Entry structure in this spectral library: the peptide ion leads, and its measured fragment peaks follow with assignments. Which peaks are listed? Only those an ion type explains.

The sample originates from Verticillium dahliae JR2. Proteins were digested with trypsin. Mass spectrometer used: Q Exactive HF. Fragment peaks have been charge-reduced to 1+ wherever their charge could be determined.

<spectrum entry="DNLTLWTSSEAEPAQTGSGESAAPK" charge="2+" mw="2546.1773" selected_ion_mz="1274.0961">
<masses>226.155 230.077 244.166 297.156 315.203 343.161 398.205 401.219 426.197 444.209 473.272 539.281 557.294 659.338 715.377 725.363 726.349 743.373 746.370 803.390 826.408 827.398 844.421 904.435 913.434 1015.466 1032.496 1103.531 1129.511 1200.584 1311.612 1329.624 1347.600 1400.663 1529.711 1616.738 1685.764 1703.770 1804.829 1972.895 1990.891 2103.991</masses>
<heights>26 93 163 23 68 82 25 22 306 113 83 258 79 54 22 30 90 120 33 118 39 51 73 163 52 37 62 32 30 999 36 205 22 220 52 138 24 214 149 22 187 30</heights>
<assignment>"y(2)-18" "b(2)" "y(2)" "internal-PAQ" "y(3)" "b(3)" "internal-PAQT" "internal-TLW" "b(4)-18" "b(4)" "y(5)" "b(5)-18" "b(5)" "y(7)" "a(6)" "b(6)-18" "b(6)-17" "b(6)" "y(8)" "y(9)" "b(7)-18" "b(7)-17" "b(7)" "y(10)" "b(8)-18" "y(11)-17" "y(11)" "y(12)" "b(10)-18" "y(13)" "y(14)-18" "y(14)" "b(12)" "y(15)" "y(16)" "y(17)" "y(18)-18" "y(18)" "y(19)" "y(20)-18" "y(20)" "y(21)"</assignment>
</spectrum>
Reliability: high, 99%